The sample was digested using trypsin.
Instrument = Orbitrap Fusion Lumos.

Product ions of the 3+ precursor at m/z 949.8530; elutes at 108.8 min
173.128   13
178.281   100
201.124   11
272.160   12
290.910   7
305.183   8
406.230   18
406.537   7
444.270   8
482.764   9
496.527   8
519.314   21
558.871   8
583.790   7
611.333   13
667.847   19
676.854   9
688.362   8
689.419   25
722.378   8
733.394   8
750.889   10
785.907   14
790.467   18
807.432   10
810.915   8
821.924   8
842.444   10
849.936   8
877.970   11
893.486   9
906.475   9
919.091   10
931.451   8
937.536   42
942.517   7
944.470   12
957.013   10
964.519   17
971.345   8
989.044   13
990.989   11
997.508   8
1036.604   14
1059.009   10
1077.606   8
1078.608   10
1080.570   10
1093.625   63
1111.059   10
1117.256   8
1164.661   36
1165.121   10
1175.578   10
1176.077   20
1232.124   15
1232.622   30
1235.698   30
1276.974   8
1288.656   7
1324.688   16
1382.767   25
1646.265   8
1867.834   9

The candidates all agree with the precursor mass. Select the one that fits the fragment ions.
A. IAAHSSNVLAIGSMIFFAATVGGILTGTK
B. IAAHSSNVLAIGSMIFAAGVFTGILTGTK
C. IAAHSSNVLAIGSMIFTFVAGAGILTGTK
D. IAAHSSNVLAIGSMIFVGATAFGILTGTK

Answer: B

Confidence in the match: 0.99
Peaks accounted for:
- TGI internal, 272.160
- y3, 305.183
- y4, 406.230
- b10 2+, 482.764
- y5, 519.314
- b13 2+, 611.333
- b14-H2O 2+, 667.847
- b14 2+, 676.854
- y7, 689.419
- b15 2+, 733.394
- y8, 790.467
- b17 2+, 842.444
- b18 2+, 877.970
- b9, 893.486
- b19 2+, 906.475
- y9, 937.536
- y19 2+, 942.517
- b10, 964.519
- y10, 1036.604
- b11, 1077.606
- b11 M+1, 1078.608
- y11, 1093.625
- y12, 1164.661
- b24 2+, 1165.121
- y13, 1235.698
- y14, 1382.767